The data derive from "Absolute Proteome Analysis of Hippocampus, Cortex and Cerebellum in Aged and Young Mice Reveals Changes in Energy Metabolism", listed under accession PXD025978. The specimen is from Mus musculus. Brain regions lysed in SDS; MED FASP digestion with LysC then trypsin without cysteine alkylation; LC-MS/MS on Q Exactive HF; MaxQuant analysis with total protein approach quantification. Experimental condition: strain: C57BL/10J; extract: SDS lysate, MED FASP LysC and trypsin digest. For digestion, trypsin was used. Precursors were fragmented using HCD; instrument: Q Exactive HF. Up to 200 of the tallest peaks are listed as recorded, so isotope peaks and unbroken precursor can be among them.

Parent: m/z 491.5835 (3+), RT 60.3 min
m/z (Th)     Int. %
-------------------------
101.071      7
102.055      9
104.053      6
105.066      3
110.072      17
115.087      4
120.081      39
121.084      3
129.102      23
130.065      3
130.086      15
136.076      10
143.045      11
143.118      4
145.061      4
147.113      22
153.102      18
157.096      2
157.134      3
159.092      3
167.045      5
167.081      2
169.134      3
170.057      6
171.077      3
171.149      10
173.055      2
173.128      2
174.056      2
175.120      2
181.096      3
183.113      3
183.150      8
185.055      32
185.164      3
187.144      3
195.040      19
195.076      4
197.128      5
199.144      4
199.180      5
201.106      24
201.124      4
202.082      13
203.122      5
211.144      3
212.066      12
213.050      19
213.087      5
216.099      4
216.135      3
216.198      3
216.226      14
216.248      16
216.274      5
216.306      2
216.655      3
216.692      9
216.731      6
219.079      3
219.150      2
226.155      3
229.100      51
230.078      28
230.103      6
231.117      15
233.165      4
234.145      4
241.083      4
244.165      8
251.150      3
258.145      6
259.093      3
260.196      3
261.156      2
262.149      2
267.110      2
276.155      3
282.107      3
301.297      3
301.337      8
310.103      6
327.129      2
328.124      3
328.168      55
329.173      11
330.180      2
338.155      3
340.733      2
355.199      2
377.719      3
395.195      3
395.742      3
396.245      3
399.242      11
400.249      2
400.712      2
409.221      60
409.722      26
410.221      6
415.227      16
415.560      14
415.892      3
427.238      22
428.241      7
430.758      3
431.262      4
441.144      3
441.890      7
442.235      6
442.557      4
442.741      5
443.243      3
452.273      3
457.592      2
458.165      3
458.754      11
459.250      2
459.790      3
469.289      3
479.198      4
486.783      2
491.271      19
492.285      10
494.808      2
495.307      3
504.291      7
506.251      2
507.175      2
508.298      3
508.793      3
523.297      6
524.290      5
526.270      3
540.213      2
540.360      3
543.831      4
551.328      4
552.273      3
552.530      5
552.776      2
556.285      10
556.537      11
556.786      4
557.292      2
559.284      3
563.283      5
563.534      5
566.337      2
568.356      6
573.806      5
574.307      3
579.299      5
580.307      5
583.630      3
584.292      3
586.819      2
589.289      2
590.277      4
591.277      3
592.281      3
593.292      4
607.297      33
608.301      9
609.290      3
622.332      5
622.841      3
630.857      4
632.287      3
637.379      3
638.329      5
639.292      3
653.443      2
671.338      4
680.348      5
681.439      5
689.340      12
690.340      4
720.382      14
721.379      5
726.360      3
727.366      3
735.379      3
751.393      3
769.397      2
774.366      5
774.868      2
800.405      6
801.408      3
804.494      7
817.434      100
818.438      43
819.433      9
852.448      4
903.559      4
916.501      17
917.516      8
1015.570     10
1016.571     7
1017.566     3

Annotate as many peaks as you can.
147.113 [y1 +K], 234.145 [y2 +S], 504.291 [y4 +NR], 607.297 [y5 +C], 720.382 [y6 +L], 817.434 [y7 +P], 409.221 [y7²⁺], 916.501 [y8 +V], 458.754 [y8²⁺], 1015.570 [y9 +V], 573.806 [y10²⁺ +M], 622.332 [y11²⁺ +P], 415.227 [y11³⁺], 230.078 [b2 +DN], 327.129 [b3 +P], 458.165 [b4 +M], 129.102 [y1-H2O], 130.086 [y1-NH3], 216.135 [y2-H2O], 589.289 [y5-H2O], 590.277 [y5-NH3], 800.405 [y7-NH3], 212.066 [b2-H2O], 213.050 [b2-NH3], 310.103 [b3-NH3], 441.144 [b4-NH3], 540.213 [b5-NH3], 202.082 [a2], 328.168 [internal-PMV], 427.238 [internal-PMVV], 524.290 [internal-PMVVP], 104.053 [imm(M)], 329.173 [internal-PMV M+1], 409.722 [y7²⁺ M+1], 410.221 [y7²⁺ M+2], 415.560 [y11³⁺ M+1], 415.892 [y11³⁺ M+2], 428.241 [internal-PMVV M+1], 574.307 [y10²⁺ M+1], 591.277 [y5-NH3 M+1], 608.301 [y5 M+1], 721.379 [y6 M+1], 801.408 [y7-NH3 M+1], 818.438 [y7 M+1], 1016.571 [y9 M+1], 1017.566 [y9 M+2]

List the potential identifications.
DNPMVVPLCNRSK
Est. probability: 99%
Alternative assignments: none close